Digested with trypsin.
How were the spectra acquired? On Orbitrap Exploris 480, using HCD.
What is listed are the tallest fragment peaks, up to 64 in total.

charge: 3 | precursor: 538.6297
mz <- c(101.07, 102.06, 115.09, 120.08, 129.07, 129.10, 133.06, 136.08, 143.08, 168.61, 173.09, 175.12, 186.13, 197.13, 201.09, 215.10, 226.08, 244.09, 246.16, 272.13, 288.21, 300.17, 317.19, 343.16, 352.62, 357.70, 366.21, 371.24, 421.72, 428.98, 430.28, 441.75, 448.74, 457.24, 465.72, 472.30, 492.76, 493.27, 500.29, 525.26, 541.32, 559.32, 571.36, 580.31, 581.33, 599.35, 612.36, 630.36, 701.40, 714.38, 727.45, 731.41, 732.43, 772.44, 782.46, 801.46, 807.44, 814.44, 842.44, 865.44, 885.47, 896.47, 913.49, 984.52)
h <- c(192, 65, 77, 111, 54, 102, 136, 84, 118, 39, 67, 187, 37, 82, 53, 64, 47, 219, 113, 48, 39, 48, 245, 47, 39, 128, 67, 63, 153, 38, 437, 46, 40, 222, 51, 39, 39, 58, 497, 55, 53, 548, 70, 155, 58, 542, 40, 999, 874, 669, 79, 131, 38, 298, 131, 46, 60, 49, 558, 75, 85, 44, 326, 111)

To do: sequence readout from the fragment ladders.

A neutral mass of 1612.867 Da follows from the precursor at m/z 538.6297 with charge 3+.

y-ion ladder, read starting at the C-terminus, from H2O plus a proton (19.018):
y1 175.12: +156.10 = R
y2 246.16: +71.04 = A
y3 317.19: +71.03 = A
y4 430.28: +113.09 = L/I
y5 559.32: +129.04 = E
y6 630.36: +71.04 = A
y7 701.40: +71.04 = A
y8 772.44: +71.04 = A
Going from the last y ion to the whole peptide (MH+): 841.43 = an unresolved gap

b series (read from the N-terminus; start 1.007, a proton):
b? 371.24: +370.23 = an unresolved gap
b? 500.29: +129.05 = E
b? 599.35: +99.06 = V
b? 714.38: +115.03 = D
b? 842.44: +128.06 = Q
b? 913.49: +71.05 = A
b? 984.52: +71.03 = A

Sequence with mass gaps: [gap 370.23]EVDQAAAELAAR. Leu and Ile weigh the same, so both are written L.

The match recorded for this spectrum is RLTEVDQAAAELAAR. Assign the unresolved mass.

370.23: RLT, 370.233 by calculation
The peptide's calculated mass is 1612.853 Da.

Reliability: 0.99
Identified fragments: 101.07 -> immonium Q | 102.06 -> immonium E | 115.09 -> int(AA-CO) | 143.08 -> int(AA) | 173.09 -> int(AE-CO) | 175.12 -> y1 | 186.13 -> b3^2+ | 201.09 -> int(AE) | 215.10 -> int(VD) | 244.09 -> int(DQ) | 246.16 -> y2 | 272.13 -> int(AAE) | 317.19 -> y3 | 343.16 -> int(VDQ) | 357.70 -> b6^2+ | 371.24 -> b3 | 421.72 -> b7^2+ | 430.28 -> y4 | 441.75 -> y9-H2O^2+ | 457.24 -> b8^2+ | 492.76 -> b9^2+ | 500.29 -> b4 | 541.32 -> y5-H2O | 559.32 -> y5 | 571.36 -> a5 | 599.35 -> b5 | 630.36 -> y6 | 701.40 -> y7 | 714.38 -> b6 | 772.44 -> y8 | 807.44 -> precursor^2+ | 814.44 -> a7 | 842.44 -> b7 | 913.49 -> b8 | 984.52 -> b9